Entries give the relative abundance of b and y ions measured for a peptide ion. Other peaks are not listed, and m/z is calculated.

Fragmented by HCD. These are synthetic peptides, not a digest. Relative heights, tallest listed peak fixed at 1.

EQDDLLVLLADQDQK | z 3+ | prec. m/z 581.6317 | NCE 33
147.113;0.116 <y1>
258.108;0.028 <b2>
275.171;0.219 <y2>
373.135;0.023 <b3>
390.198;0.101 <y3>
488.162;0.070 <b4>
518.257;0.216 <y4>
601.246;0.179 <b5>
633.284;0.442 <y5>
704.321;1.000 <y6>
714.330;0.314 <b6>
813.399;0.253 <b7>
817.405;0.621 <y7>
926.483;0.055 <b8>
930.489;0.285 <y8>
1029.557;0.075 <y9>

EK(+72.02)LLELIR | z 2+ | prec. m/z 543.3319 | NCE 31
175.119;0.342 <y1>
288.203;0.147 <y2>
322.211;0.003 <y5++>
330.166;0.227 <b2>
343.192;0.002 <b5++>
378.753;0.008 <y6++>
399.734;0.094 <b6++>
401.287;0.305 <y3>
443.250;0.096 <b3>
478.811;0.030 <y7++>
530.330;0.558 <y4>
556.334;0.010 <b4>
643.414;0.717 <y5>
685.377;0.024 <b5>
756.498;1.000 <y6>
798.461;0.026 <b6>
956.614;0.019 <y7>

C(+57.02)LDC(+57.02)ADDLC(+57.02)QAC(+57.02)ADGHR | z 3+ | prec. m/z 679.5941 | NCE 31
175.119;1.000 <y1>
242.617;0.030 <y4++>
274.122;0.578 <b2>
312.178;0.139 <y2>
358.151;0.188 <y6++>
369.199;0.964 <y3>
389.149;0.654 <b3>
393.669;0.081 <y7++>
457.698;0.020 <y8++>
484.226;0.332 <y4>
537.714;0.287 <y9++>
549.180;0.058 <b4>
555.263;0.441 <y5>
594.256;0.097 <y10++>
620.217;0.144 <b5>
651.769;0.064 <y11++>
709.283;0.094 <y12++>
715.294;0.828 <y6>
735.244;0.161 <b6>
744.801;0.105 <y13++>
786.331;0.917 <y7>
824.817;0.172 <y14++>
850.271;0.503 <b7>
882.330;0.238 <y15++>
914.390;0.407 <y8>
938.872;0.114 <y16++>
963.355;0.145 <b8>
1074.420;0.507 <y9>
1123.385;0.013 <b9>
1187.504;0.075 <y10>
1302.531;0.050 <y11>
1417.558;0.024 <y12>
1488.595;0.014 <y13>

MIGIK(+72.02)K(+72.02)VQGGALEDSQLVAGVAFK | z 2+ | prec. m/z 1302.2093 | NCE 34
147.113;0.193 <y1>
245.132;0.266 <b2>
294.181;0.510 <y2>
302.153;1.000 <b3>
365.218;0.440 <y3>
415.237;0.256 <b4>
521.308;0.508 <y5>
592.345;0.609 <y6>
691.414;0.246 <y7>
804.498;0.449 <y8>
815.470;0.250 <b6>
914.538;0.276 <b7>
1561.822;0.297 <y16>

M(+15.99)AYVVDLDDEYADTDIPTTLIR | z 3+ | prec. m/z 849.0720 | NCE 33
175.119;0.180 <y1>
219.080;0.135 <b2>
288.203;0.120 <y2>
350.721;0.087 <y6++>
382.143;0.257 <b3>
401.287;0.037 <y3>
481.212;0.208 <b4>
502.335;0.038 <y4>
580.280;0.075 <b5>
603.382;0.090 <y5>
695.307;0.076 <b6>
700.435;1.000 <y6>
808.391;0.067 <b7>
813.519;0.231 <y7>
923.418;0.050 <b8>
928.546;0.190 <y8>
1029.594;0.150 <y9>
1038.445;0.053 <b9>
1144.621;0.211 <y10>
1167.487;0.088 <b10>
1215.658;0.163 <y11>

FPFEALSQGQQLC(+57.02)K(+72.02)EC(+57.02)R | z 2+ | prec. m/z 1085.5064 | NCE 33
175.119;0.674 <y1>
245.128;1.000 <b2>
392.197;0.263 <b3>
521.239;0.396 <b4>
592.277;0.501 <b5>
705.361;0.211 <b6>
1706.821;0.689 <b14>
1835.863;0.311 <b15>

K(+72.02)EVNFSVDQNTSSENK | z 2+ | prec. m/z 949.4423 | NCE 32
147.113;0.334 <y1>
261.156;0.241 <y2>
330.166;1.000 <b2>
429.234;0.340 <b3>
543.277;0.148 <b4>
564.262;0.196 <y5>
665.310;0.350 <y6>
690.346;0.182 <b5>
777.378;0.027 <b6>
779.353;0.093 <y7>
907.412;0.114 <y8>
1022.439;0.117 <y9>
1121.507;0.030 <y10>
1208.539;0.189 <y11>
1355.607;0.255 <y12>
1469.650;0.315 <y13>
1568.719;0.222 <y14>

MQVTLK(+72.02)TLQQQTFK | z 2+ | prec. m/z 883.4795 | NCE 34
147.113;0.200 <y1>
260.106;1.000 <b2>
294.181;0.091 <y2>
359.175;0.197 <b3>
395.229;0.090 <y3>
460.222;0.115 <b4>
523.287;0.134 <y4>
651.346;0.203 <y5>
779.405;0.217 <y6>
892.489;0.252 <y7>
993.536;0.549 <y8>
1193.652;0.462 <y9>
1306.737;0.210 <y10>
1407.784;0.399 <y11>
1506.853;0.150 <y12>

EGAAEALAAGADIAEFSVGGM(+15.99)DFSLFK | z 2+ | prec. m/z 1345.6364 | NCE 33
147.113;0.337 <y1>
258.108;0.787 <b3>
294.181;0.566 <y2>
329.146;0.710 <b4>
407.265;0.367 <y3>
458.188;0.296 <b5>
494.297;0.509 <y4>
529.225;0.780 <b6>
641.366;0.538 <y5>
642.309;0.642 <b7>
713.346;0.925 <b8>
756.393;0.227 <y6>
784.384;0.281 <b9>
841.405;0.258 <b10>
960.450;0.315 <y8>
1017.471;1.000 <y9>
1116.539;0.282 <y10>
1140.553;0.281 <b13>
1203.571;0.470 <y11>
1350.640;0.471 <y12>
1479.682;0.277 <y13>
1487.701;0.290 <b16>
1550.720;0.302 <y14>
1906.889;0.390 <y18>

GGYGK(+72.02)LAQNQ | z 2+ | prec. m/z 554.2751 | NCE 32
115.050;0.037 <b2>
147.076;0.814 <y1>
261.119;1.000 <y2>
268.129;0.003 <b5++>
278.114;0.227 <b3>
324.671;0.004 <b6++>
335.135;0.167 <b4>
360.190;0.076 <b7++>
389.178;0.129 <y3>
460.215;0.134 <y4>
497.254;0.039 <y8++>
535.251;0.475 <b5>
573.299;0.101 <y5>
648.335;0.322 <b6>
719.372;0.133 <b7>
773.415;0.002 <y6>
830.437;0.055 <y7>
847.431;0.054 <b8>
961.474;0.018 <b9>
993.500;0.002 <y8>

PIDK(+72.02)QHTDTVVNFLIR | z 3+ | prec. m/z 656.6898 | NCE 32
175.119;1.000 <y1>
211.144;0.503 <b2>
288.203;0.219 <y2>
381.237;0.052 <y6++>
396.206;0.374 <b6++>
401.287;0.157 <y3>
504.243;0.569 <b8++>
526.287;0.219 <b4>
548.355;0.222 <y4>
554.767;0.383 <b9++>
589.332;0.011 <y10++>
604.301;0.071 <b10++>
653.836;0.026 <b11++>
654.346;0.083 <b5>
657.862;0.474 <y11++>
662.398;0.527 <y5>
710.857;0.029 <b12++>
761.467;0.710 <y6>
784.391;0.125 <b13++>
791.405;0.200 <b6>
821.949;0.103 <y13++>
860.535;0.238 <y7>
879.463;0.663 <y14++>
897.475;0.022 <b15++>
936.005;0.451 <y15++>
961.583;0.348 <y8>
1007.479;0.067 <b8>
1076.610;0.318 <y9>
1108.527;0.036 <b9>
1177.658;0.302 <y10>
1207.595;0.047 <b10>
1314.716;0.047 <y11>
1442.775;0.010 <y12>
1642.891;0.012 <y13>

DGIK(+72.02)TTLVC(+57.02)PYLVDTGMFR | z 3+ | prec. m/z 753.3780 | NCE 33
173.056;0.101 <b2>
175.119;0.724 <y1>
227.118;0.281 <y3++>
286.140;0.262 <b3>
611.297;0.799 <y5>
726.324;0.678 <y6>
801.435;0.168 <b7>
825.392;1.000 <y7>
900.504;0.167 <b8>
938.476;0.611 <y8>
1101.540;0.186 <y9>
1198.593;0.782 <y10>

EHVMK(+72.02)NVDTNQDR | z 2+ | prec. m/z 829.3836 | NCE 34
175.119;0.372 <y1>
267.109;1.000 <b2>
290.146;0.190 <y2>
366.177;0.740 <b3>
418.204;0.042 <y3>
497.218;0.053 <b4>
532.247;0.054 <y4>
633.295;0.439 <y5>
697.334;0.081 <b5>
748.322;0.250 <y6>
764.862;0.091 <y12++>
811.377;0.063 <b6>
847.390;0.161 <y7>
910.445;0.032 <b7>
961.433;0.505 <y8>
1025.472;0.019 <b8>
1161.549;0.502 <y9>
1292.590;0.951 <y10>
1391.658;0.582 <y11>

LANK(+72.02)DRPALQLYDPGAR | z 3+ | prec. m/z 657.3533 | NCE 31
175.119;0.127 <y1>
185.128;0.180 <b2>
200.619;0.004 <y4++>
299.171;0.025 <b3>
303.178;0.016 <y3>
339.664;0.012 <y6++>
385.711;0.006 <b6++>
400.230;1.000 <y4>
434.238;0.024 <b7++>
469.756;0.006 <b8++>
499.287;0.029 <b4>
515.257;0.092 <y5>
526.298;0.034 <b9++>
590.328;0.035 <b10++>
646.870;0.011 <b11++>
678.321;0.120 <y6>
678.873;0.064 <y12++>
736.386;0.043 <y13++>
770.416;0.034 <b6>
791.405;0.137 <y7>
834.441;0.008 <b14++>
836.444;0.047 <y14++>
862.952;0.007 <b15++>
867.468;0.016 <b7>
893.466;0.128 <y15++>
919.463;0.027 <y8>
928.984;0.073 <y16++>
938.505;0.047 <b8>
1032.547;0.007 <y9>
1051.589;0.057 <b9>
1103.584;0.002 <y10>
1179.648;0.030 <b10>
1200.637;0.008 <y11>
1292.732;0.005 <b11>